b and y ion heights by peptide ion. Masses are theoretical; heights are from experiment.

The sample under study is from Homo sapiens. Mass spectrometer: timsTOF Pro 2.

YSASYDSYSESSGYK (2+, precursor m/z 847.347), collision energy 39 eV
(687.262, 100) = b6
(251.103, 84) = b2
(367.198, 79) = y3
(572.235, 79) = b5
(409.172, 70) = b4
(774.294, 70) = b7
(670.304, 68) = y6
(1007.432, 65) = y9
(310.176, 64) = y2
(1122.459, 60) = y10
(1372.554, 58) = y12
(757.336, 51) = y7
(1285.522, 49) = y11
(920.400, 48) = y8
(937.357, 47) = b8
(1153.432, 46) = b10
(454.230, 42) = y4
(1443.591, 21) = y13

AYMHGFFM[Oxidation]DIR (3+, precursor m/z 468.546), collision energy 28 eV
(503.207, 100) = b4
(585.265, 83) = y9++
(519.745, 82) = y8++
(288.203, 69) = y2
(403.230, 67) = y3
(697.334, 49) = y5
(560.229, 46) = b5
(550.265, 41) = y4
(1038.483, 39) = y8
(707.297, 37) = b6
(901.424, 32) = y7

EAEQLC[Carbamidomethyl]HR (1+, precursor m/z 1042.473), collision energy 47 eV
(458.188, 100) = b4
(842.394, 95) = y6
(585.293, 85) = y4
(713.351, 80) = y5
(571.272, 76) = b5
(913.431, 67) = y7
(731.303, 60) = b6
(472.209, 56) = y3

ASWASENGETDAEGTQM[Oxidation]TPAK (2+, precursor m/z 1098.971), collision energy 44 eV
(315.203, 100) = y3
(416.250, 67) = y4
(792.392, 61) = y7
(849.413, 55) = y8
(691.344, 14) = y6

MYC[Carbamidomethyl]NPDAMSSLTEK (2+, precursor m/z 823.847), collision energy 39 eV
(866.429, 100) = y8
(455.142, 91) = b3
(1078.509, 84) = y10
(664.351, 79) = y6
(569.185, 76) = b4
(1352.582, 72) = y12
(1192.551, 68) = y11
(377.203, 54) = y3
(781.264, 49) = b6
(577.319, 42) = y5
(795.392, 42) = y7
(295.111, 34) = b2
(490.287, 29) = y4
(852.302, 22) = b7
(981.456, 15) = y9

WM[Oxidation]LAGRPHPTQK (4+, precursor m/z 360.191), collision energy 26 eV
(334.122, 100) = b2
(237.140, 99) = y4++
(414.713, 87) = b7++
(460.757, 81) = y8++
(496.275, 80) = y9++
(707.383, 79) = y6
(610.331, 75) = y5
(575.265, 72) = b5
(473.272, 70) = y4
(275.171, 67) = y2
(376.219, 66) = y3
(626.335, 65) = y11++
(646.322, 5) = b11++

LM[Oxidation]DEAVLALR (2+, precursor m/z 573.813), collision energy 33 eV
(571.393, 100) = y5
(642.430, 90) = y6
(359.240, 85) = y3
(472.324, 78) = y4
(788.386, 48) = b7
(771.472, 46) = y7
(576.233, 46) = b5
(376.154, 44) = b3
(261.127, 43) = b2
(505.196, 42) = b4
(886.499, 34) = y8
(675.302, 34) = b6
(1033.535, 26) = y9